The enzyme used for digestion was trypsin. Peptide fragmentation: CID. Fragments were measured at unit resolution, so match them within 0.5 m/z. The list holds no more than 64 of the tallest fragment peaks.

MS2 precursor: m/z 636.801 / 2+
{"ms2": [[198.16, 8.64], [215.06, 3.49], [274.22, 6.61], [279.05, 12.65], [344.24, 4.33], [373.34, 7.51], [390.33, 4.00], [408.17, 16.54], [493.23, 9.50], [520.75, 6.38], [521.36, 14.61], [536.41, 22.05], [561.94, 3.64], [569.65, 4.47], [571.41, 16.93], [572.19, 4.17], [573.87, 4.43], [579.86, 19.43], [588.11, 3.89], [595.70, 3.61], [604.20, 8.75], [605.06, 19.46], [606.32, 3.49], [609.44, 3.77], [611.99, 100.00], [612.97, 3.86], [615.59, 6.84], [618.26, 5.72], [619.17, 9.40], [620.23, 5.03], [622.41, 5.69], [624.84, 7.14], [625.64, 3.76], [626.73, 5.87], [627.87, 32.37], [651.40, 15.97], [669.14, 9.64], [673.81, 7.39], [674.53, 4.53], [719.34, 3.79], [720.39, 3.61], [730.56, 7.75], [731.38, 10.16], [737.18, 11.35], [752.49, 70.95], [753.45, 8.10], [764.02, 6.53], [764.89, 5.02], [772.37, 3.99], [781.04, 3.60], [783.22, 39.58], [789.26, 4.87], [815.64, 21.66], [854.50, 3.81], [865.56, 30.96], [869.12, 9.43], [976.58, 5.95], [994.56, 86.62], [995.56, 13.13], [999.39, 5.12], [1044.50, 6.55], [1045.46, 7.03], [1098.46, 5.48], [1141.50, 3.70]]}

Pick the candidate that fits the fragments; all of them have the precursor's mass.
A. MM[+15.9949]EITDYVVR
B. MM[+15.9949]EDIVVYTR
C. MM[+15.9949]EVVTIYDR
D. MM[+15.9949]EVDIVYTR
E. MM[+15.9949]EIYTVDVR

Best fit: A
Matched fragment ions of the b and y series: 16 for A, 7 for B, 8 for C, 9 for D and 11 for E.

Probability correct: 95%
Peak annotations:
* 274.22 = y2 +VR
* 373.34 = y3 +V
* 536.41 = y4 +Y
* 651.40 = y5 +D
* 752.49 = y6 +T
* 865.56 = y7 +I
* 994.56 = y8 +E
* 571.41 = y9^2 +M[+15.9949]
* 279.05 = b2 +MM[+15.9949]
* 408.17 = b3 +E
* 521.36 = b4 +I
* 622.41 = b5 +T
* 999.39 = b8 +DYV
* 1098.46 = b9 +V
* 976.58 = y8-H2O
* 604.20 = b5-H2O
* 719.34 = b6-H2O
* 493.23 = a4
* 627.87 = precursor-H2O^2
* 753.45 = y6 M+1
* 995.56 = y8 M+1